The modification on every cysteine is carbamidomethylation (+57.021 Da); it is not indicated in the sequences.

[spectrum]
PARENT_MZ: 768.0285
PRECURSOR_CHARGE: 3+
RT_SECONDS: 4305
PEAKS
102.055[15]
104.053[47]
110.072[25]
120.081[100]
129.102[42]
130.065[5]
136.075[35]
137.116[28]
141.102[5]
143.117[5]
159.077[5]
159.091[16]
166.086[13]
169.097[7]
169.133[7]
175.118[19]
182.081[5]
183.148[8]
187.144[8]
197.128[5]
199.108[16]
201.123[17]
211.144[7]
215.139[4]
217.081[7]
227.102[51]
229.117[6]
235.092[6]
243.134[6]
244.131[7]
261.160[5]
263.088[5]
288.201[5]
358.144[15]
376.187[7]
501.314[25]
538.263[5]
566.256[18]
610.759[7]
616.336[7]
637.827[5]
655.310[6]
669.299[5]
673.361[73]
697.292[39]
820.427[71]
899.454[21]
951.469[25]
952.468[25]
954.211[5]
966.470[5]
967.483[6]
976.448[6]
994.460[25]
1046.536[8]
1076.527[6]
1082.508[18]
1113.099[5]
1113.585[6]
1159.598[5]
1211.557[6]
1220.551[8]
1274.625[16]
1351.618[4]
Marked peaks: 175.118 -> y1+ +R; 288.201 -> y2+ +L; 501.314 -> y4+ +NV; 616.336 -> y5+ +D; 673.361 -> y6+ +G; 820.427 -> y7+ +F; 951.469 -> y8+ +M; 1082.508 -> y9+ +M; 1211.557 -> y10+ +E; 566.256 -> b5+; 697.292 -> b6+ +M; 994.460 -> b9+ +PSL; 1220.551 -> b11+ +PE; 1351.618 -> b12+ +M; 976.448 -> b9-H2O+; 159.077 -> a2+; 538.263 -> a5+; 669.299 -> a6+; 966.470 -> a9+; 183.148 -> internal-LP-CO; 199.108 -> internal-PE-CO; 201.123 -> internal-SL; 211.144 -> internal-LP; 215.139 -> internal-EL-CO; 227.102 -> internal-PE; 235.092 -> internal-MM-CO; 243.134 -> internal-EL; 263.088 -> internal-MM; 358.144 -> internal-PEM; 655.310 -> internal-PSLPEM; 102.055 -> immonium E; 104.053 -> immonium M; 110.072 -> immonium H; 120.081 -> immonium F; 952.468 -> y8+ isotope
Proposed peptide: ADELHMPSLPEMMFGDNVLR (confidence 0.99)
Protein match: TIP41-like protein (TIPRL, O75663)

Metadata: The material is from Homo sapiens. Conditions of this sample: material: cell lysate; method: SILAC, Q Exactive; silac pair: MCF-10A vs MCF-7. Fragmented using HCD.